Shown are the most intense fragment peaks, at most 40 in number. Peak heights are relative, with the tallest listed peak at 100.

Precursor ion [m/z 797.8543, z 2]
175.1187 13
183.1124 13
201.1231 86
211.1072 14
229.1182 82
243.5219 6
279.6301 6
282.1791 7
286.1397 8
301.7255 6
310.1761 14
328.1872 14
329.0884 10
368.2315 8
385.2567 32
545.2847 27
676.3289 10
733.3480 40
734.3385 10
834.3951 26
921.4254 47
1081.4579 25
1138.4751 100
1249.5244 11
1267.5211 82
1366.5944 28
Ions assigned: 175.1187 y1, 385.2567 y3, 545.2847 y4, 676.3289 y5, 733.3480 y6, 834.3951 y7, 921.4254 y8, 1081.4579 y9, 1138.4751 y10, 1267.5211 y11, 1366.5944 y12, 229.1182 b2, 328.1872 b3, 368.2315 y3-NH3, 1249.5244 y11-H2O, 211.1072 b2-H2O, 310.1761 b3-H2O, 201.1231 a2, 286.1397 int VEG
Likeliest peptide: EVVEGC[Carbamidomethyl]STGMC[Carbamidomethyl]PLR (prob. 0.99)
Mods: carbamidomethylation on C6 and carbamidomethylation on C11; Calculated monoisotopic mass: 1593.6949 Da; Share of listed intensity explained: 92%; Bond coverage: 11 of 13; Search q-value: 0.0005

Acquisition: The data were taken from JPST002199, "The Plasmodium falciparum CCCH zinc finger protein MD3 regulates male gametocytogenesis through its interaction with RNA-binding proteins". The peptides result from digestion with trypsin. Fragmentation used: HCD.